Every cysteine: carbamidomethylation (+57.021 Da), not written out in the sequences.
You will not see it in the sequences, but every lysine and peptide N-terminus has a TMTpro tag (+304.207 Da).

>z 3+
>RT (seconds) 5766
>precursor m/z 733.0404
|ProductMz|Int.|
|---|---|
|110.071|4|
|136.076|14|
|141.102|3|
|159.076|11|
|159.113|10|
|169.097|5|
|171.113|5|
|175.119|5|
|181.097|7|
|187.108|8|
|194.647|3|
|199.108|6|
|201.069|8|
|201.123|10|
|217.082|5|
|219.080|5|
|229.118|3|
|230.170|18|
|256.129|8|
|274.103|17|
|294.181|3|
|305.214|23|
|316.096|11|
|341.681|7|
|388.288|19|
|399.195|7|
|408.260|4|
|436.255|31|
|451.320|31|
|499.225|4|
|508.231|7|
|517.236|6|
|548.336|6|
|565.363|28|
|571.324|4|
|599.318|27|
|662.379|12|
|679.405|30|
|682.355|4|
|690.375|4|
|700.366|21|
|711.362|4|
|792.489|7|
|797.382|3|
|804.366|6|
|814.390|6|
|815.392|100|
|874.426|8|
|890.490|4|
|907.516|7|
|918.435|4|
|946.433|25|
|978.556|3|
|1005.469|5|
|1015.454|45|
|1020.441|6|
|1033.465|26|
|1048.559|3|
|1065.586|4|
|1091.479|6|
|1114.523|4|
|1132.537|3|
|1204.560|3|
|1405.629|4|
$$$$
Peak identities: 451.32 -> y1, 565.36 -> y2, 679.41 -> y3, 792.49 -> y4, 907.52 -> y5, 978.56 -> y6, 1065.59 -> y7, 436.26 -> b1, 599.32 -> b2, 700.37 -> b3, 815.39 -> b4, 946.43 -> b5, 1033.47 -> b6, 1132.54 -> b7, 1405.63 -> b10, 548.34 -> y2-17, 662.38 -> y3-17, 890.49 -> y5-17, 1048.56 -> y7-17, 682.36 -> b3-18, 797.38 -> b4-18, 1015.45 -> b6-18, 1114.52 -> b7-18, 408.26 -> a1, 571.32 -> a2, 918.44 -> a5, 1005.47 -> a6, 159.08 -> int(SA), 159.11 -> int(SV-28), 169.10 -> int(SV-18), 187.11 -> int(SV), 201.07 -> int(MS-18), 201.12 -> int(DL-28), 217.08 -> int(TD), 219.08 -> int(MS), 229.12 -> int(DL), 274.10 -> int(SAD), 136.08 -> immonium Y, 305.21 -> cleaved tag
ID: MYTDMSVSADLNNK
Confidence: very high, 99%
Calculated monoisotopic mass: 2196.1052 Da
Protein: Cullin-2 (CUL2, Q13617)
Protein positions: 476-489
Species: Homo sapiens
Measured neutral mass: 2196.099 Da

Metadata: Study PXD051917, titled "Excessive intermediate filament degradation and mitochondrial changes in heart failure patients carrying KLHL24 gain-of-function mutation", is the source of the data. The sample originates from Homo sapiens. Peptides were generated by digestion with trypsin. Mass spectrometer: Orbitrap Exploris 480. Fragmentation method: HCD.